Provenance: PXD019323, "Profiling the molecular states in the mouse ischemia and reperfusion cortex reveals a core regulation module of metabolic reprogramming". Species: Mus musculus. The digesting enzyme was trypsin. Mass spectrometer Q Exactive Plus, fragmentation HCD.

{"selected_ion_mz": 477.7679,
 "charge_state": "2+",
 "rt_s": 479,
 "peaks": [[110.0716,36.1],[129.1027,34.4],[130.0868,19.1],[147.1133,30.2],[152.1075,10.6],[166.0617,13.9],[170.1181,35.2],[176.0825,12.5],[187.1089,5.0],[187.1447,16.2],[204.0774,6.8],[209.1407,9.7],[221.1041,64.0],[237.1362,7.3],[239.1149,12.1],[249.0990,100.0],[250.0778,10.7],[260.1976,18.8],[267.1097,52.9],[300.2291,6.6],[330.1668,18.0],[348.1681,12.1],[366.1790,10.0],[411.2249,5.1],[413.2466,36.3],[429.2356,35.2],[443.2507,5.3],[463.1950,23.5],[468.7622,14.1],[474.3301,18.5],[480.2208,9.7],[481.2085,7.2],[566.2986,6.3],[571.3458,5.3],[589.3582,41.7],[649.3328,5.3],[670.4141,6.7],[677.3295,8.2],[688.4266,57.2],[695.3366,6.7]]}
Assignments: 147.11 (y1+ +K); 260.20 (y2+ +L); 474.33 (y3+ +K(+86.04)); 589.36 (y4+ +D); 688.43 (y5+ +V); 413.25 (y6++ +H); 267.11 (b2+ +EH); 366.18 (b3+ +V); 481.21 (b4+ +D); 695.34 (b5+ +K(+86.04)); 129.10 (y1-H2O+); 130.09 (y1-NH3+); 571.35 (y4-H2O+); 670.41 (y5-H2O+); 249.10 (b2-H2O+); 463.20 (b4-H2O+); 677.33 (b5-H2O+); 239.11 (a2+); 468.76 (parent-H2O++); 209.14 (HV-CO internal); 237.14 (HV internal); 330.17 (DK(+86.04) internal); 429.24 (VDK(+86.04) internal); 443.25 (DK(+86.04)L internal); 566.30 (HVDK(+86.04) internal); 110.07 (immonium H)
Sequences that fit: {"EHVDK(+86.04)LK": 0.90}
Formula: C42H71N11O14
Mass error: +3.2 ppm
Matched intensity: 74%
Backbone bonds with an ion: 6 of 6
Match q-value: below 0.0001
Species: Mus musculus